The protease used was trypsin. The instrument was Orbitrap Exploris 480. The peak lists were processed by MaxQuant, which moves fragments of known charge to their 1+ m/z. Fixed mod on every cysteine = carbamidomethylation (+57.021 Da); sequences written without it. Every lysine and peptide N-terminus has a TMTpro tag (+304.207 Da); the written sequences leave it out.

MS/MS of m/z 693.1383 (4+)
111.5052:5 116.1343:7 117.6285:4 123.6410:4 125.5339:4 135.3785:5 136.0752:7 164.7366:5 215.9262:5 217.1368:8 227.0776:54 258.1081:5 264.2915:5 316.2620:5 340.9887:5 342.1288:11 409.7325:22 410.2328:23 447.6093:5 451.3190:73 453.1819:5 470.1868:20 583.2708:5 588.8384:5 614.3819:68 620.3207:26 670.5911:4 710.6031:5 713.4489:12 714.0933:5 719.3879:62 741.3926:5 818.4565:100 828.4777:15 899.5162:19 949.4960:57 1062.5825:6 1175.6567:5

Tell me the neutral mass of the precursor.
2768.524 Da, i.e. (m/z − 1.00728) × 4.

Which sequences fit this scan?
EADVVMILLPDEQIADVYK (0.99)

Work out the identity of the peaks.
y1	451.3190
y2	614.3819
y3	713.4489
y4	828.4777
y5	899.5162
y10++	741.3926
b3	620.3207
b4	719.3879
b5	818.4565
b6	949.4960
b7	1062.5825
b8	1175.6567
EQ internal	258.1081
PDE internal	342.1288
PDEQ internal	470.1868
PDEQI internal	583.2708
imm(Y)	136.0752